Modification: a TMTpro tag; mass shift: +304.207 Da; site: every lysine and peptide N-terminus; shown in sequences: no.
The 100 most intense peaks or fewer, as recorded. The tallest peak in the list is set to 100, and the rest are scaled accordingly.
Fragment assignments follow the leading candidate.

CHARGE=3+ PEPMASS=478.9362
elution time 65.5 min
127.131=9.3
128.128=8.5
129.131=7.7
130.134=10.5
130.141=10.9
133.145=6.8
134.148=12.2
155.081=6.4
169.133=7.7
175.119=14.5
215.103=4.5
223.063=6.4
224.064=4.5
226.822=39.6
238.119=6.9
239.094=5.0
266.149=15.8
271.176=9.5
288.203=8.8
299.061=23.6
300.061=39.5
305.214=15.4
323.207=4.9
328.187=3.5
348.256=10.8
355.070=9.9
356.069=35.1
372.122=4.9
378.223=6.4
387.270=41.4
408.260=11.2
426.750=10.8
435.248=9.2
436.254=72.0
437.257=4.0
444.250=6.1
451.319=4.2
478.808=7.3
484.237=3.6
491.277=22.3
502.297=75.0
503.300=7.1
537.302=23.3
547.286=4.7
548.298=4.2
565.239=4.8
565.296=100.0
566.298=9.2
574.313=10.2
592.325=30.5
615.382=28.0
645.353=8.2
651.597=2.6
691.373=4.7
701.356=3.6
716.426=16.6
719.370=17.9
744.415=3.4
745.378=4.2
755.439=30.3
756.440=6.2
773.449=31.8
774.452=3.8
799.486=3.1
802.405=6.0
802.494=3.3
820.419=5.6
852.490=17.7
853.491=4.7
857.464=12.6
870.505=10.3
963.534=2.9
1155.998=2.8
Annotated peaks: 175.119 y1 +R, 288.203 y2 +I, 387.270 y3 +V, 502.297 y4 +D, 615.382 y5 +I, 716.426 y6 +T, 773.449 y7 +G, 870.505 y8 +P, 436.254 b1 +M, 565.296 b2 +E, 719.370 b4 +PG, 820.419 b5 +T, 271.176 y2-17, 755.439 y7-18, 378.223 y7-18(2+), 852.490 y8-18, 426.750 y8-18(2+), 547.286 b2-18, 701.356 b4-18, 802.405 b5-18, 408.260 a1, 537.302 a2, 691.373 a4, 155.081 int. PG, 215.103 int. DV, 328.187 int. IDV, 484.237 int. PGTID, 305.214 tag ion, 127.131 tag reporter, 128.128 tag reporter, 129.131 tag reporter, 130.134 tag reporter, 130.141 tag reporter, 133.145 tag reporter, 134.148 tag reporter, 437.257 b1 13C, 503.300 y4 13C, 566.298 b2 13C, 756.440 y7-18 13C, 774.452 y7 13C, 853.491 y8-18 13C
Proposed sequence: MEPGTIDVIR
Confidence: confident
PTMs: only the fixed ones
Monoisotopic mass: 1433.7873 Da
Precursor mass error: -0.4 ppm
Bonds covered: 9 of 9
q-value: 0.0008
Source protein: Endonuclease/exonuclease/phosphatase domain-containing protein (Bd2360, Q6MKM8)
Measured neutral mass: 1433.787 Da
Residues the ladder does not order: none

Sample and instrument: Taxon: Bdellovibrio bacteriovorus HD100. Sample details: strain: HD100 and K-12 MG1655; material: cell pellet; genotype: wild type; medium: Ca/HEPES buffer. The enzyme used for digestion was trypsin. The experiment used Orbitrap Fusion Lumos as its mass spectrometer.